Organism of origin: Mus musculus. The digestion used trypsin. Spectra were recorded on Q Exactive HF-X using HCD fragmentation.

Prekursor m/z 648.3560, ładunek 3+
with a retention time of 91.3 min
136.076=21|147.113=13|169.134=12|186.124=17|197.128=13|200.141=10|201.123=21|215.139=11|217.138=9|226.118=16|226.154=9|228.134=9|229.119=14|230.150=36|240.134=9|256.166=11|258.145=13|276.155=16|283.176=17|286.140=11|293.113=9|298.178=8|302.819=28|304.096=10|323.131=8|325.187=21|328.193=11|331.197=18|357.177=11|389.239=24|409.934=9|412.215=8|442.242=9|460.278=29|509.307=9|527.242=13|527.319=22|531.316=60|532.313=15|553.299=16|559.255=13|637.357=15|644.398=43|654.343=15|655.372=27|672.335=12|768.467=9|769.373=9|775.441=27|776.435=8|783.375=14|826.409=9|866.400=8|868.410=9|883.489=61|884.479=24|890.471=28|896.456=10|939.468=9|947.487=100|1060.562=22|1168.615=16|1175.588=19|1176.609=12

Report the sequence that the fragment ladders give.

Precursor neutral mass is 1942.046 Da (m/z 648.3560, charge state 3+).

y series, C-terminal end first, starting from the mass of water plus a proton (19.018):
y1 147.113: +128.095 = K
y2 276.155: +129.042 = E
y3 389.239: +113.084 = L/I
y4 460.278: +71.039 = A
y5 531.316: +71.038 = A
y6 644.398: +113.082 = L/I
y7 775.441: +131.043 = M
y8 890.471: +115.030 = D
y9 947.487: +57.016 = G
y10 1060.562: +113.075 = L/I
y11 1175.588: +115.026 = D
From the last y ion to the whole peptide (MH+): 767.47 = an open gap

For the b series, read from the N-terminus and start from a proton (1.007):
b2 230.150: +229.143 = a gap consistent with K + T
b3 331.197: +101.047 = T
b5 527.319: +196.122 = a gap consistent with P + V
b6 655.372: +128.053 = Q
b7 768.467: +113.095 = L/I
b8 883.489: +115.022 = D
b(n) 1168.615: +285.126 = a gap consistent with E + R

These steps get as far as [229.143 Da]T[196.122 Da]QLDLGDMLAALEK, leaving the gaps open. I and L are not distinguished.

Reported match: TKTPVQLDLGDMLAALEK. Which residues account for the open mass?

- TK: calculated 229.143, observed 229.143
- PV: calculated 196.121, observed 196.122
Peptide mass: 1942.045 Da (calculated).

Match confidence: 0.99
Explained peaks: y1 (147.113) | int PV-CO (169.134) | int PV (197.128) | int VQ-CO (200.141) | int LD-CO (201.123) | int VQ (228.134) | int LD (229.119) | b2 (230.150) | int LAA (256.166) | y2-H2O (258.145) | y2 (276.155) | int DLG (286.140) | int TPV (298.178) | int GDM (304.096) | int PVQ (325.187) | b6++ (328.193) | b3 (331.197) | int QLD (357.177) | y3 (389.239) | b8++ (442.242) | y4 (460.278) | b5-H2O (509.307) | b5 (527.319) | y5 (531.316) | int PVQLD (553.299) | b6-H2O (637.357) | y6 (644.398) | b6 (655.372) | b7 (768.467) | y7 (775.441) | b8 (883.489) | y8 (890.471) | y9 (947.487) | y10 (1060.562) | b11 (1168.615) | y11 (1175.588)